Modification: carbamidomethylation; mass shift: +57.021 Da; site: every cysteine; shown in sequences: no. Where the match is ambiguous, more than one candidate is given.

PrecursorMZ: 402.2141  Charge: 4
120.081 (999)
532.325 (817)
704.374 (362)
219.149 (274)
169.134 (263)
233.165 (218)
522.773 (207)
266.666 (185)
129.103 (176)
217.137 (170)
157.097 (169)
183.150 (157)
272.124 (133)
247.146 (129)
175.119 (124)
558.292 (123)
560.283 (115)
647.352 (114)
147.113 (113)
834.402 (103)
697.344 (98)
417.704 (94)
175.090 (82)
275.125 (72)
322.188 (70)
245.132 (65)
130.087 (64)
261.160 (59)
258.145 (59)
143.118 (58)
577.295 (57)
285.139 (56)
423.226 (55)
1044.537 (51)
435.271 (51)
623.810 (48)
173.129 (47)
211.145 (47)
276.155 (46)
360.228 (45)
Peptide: VFLMAPIHHHFEK
Conf.: very strong, 99%
Lower-ranked matches: none
Mods: none
Calculated monoisotopic mass: 1604.8286 Da
Precursor mass error: -0.8 ppm
Matched intensity: 58%
Neutral mass: 1604.827 Da
Interpreted peaks:
120.081 (999) F immonium
532.325 (817) n/a
704.374 (362) n/a
219.149 (274) a2
169.134 (263) n/a
233.165 (218) int(FL-CO)
522.773 (207) y8(2+)
266.666 (185) n/a
129.103 (176) y1-H2O
217.137 (170) int(LM-CO)
157.097 (169) n/a
183.150 (157) int(PI-CO)
272.124 (133) n/a
247.146 (129) b2
175.119 (124) n/a
558.292 (123) y9(2+)
560.283 (115) y4
647.352 (114) n/a
147.113 (113) y1
834.402 (103) y6
697.344 (98) y5
417.704 (94) y6(2+)
175.090 (82) n/a
275.125 (72) int(HH)
322.188 (70) n/a
245.132 (65) int(LM)
130.087 (64) y1-NH3
261.160 (59) int(FL)
258.145 (59) y2-H2O
143.118 (58) n/a
577.295 (57) n/a
285.139 (56) n/a
423.226 (55) y3
1044.537 (51) y8
435.271 (51) n/a
623.810 (48) y10(2+)
173.129 (47) n/a
211.145 (47) int(PI)
276.155 (46) y2
360.228 (45) b3
Apparently also in the isolation window: VGDPLFR (2+, m/z 402.22): b2 = 157.097; y1 = 175.119; b3 = 272.124; y2 = 322.188; y3 = 435.271; y4 = 532.325; y5 = 647.352; y6 = 704.374

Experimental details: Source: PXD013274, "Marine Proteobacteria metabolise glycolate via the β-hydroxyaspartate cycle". The sample was prepared from Paracoccus denitrificans PD1222. Sample details: strain: PD1222; material: cells; time: mid-exponential phase; extract: SDS lysate, tryptic peptides (SP3). Digestion of the proteins employed trypsin. Mass spectrometer: Q Exactive.